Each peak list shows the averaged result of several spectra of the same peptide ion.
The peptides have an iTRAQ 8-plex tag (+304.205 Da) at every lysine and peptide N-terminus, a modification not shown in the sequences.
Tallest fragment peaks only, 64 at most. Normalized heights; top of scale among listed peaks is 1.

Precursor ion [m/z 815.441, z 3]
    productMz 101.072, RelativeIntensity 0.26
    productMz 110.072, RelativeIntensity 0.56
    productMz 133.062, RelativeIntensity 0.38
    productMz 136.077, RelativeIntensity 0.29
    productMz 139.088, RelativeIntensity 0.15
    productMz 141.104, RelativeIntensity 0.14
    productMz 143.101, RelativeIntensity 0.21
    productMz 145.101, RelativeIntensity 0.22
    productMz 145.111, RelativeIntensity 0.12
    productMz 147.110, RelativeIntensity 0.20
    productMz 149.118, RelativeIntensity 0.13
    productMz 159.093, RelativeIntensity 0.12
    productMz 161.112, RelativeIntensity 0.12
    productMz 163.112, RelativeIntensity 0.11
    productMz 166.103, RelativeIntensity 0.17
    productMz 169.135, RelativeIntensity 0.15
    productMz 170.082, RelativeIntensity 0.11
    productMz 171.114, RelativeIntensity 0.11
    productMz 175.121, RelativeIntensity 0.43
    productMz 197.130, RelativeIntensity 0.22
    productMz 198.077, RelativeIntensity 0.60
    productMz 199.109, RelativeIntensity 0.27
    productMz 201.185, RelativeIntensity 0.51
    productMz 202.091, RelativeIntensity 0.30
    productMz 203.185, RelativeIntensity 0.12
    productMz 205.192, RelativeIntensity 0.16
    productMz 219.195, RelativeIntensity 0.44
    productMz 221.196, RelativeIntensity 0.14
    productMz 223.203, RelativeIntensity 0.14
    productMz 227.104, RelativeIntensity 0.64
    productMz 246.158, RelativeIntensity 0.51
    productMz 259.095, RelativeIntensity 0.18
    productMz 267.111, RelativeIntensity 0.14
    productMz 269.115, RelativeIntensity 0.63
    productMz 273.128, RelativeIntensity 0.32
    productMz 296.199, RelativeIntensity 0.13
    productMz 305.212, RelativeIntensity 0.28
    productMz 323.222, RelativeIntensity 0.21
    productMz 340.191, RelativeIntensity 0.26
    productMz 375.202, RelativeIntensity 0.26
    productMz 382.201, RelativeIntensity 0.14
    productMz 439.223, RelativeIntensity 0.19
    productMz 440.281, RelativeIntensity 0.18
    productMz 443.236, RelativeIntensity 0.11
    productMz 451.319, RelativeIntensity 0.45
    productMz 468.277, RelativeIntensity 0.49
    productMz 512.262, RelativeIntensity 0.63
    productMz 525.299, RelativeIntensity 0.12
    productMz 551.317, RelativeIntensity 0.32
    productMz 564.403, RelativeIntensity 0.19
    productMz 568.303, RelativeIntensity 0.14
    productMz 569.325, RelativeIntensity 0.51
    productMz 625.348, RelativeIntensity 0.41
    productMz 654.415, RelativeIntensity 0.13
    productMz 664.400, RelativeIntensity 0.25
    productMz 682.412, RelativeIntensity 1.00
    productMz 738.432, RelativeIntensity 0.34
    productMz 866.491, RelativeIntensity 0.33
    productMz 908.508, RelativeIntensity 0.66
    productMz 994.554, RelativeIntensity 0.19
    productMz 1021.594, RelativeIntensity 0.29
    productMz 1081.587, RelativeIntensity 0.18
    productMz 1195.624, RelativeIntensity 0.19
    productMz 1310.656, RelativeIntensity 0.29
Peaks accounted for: y1 175.121 | y2 246.158 | y3 375.202 | y4 512.262 | y5 625.348 | y6 738.432 | y7 866.491 | y8 994.554 | y9 1081.587 | y10 1195.624 | y11 1310.656 | b1 468.277 | b2 569.325 | b3 682.412 | b5 908.508 | b6 1021.594 | b2-H2O 551.317 | b3-H2O 664.400 | a1 440.281 | a3 654.415 | PE-CO internal 199.109 | PE internal 227.104 | HE internal 267.111 | LPE internal 340.191 | PELLD internal 568.303 | imm Q 101.072 | imm H 110.072 | imm Y 136.077 | tag ion 305.212
Best candidate: YTLPELLDNSQQLIHEAR 0.99
PTMs: only the fixed ones
Formula: C101[13C]7H174N29[15N]O34
Theoretical neutral mass: 2443.3014 Da
Backbone bonds with an ion: 16 of 17
Protein: DNA-binding and peroxide stress resistance protein YaaA (yaaA, P0A8I3)
Species: Escherichia coli
Order not shown by the fragments: P4-E5

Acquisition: The biological source of the sample is Escherichia coli. Fragmentation = HCD.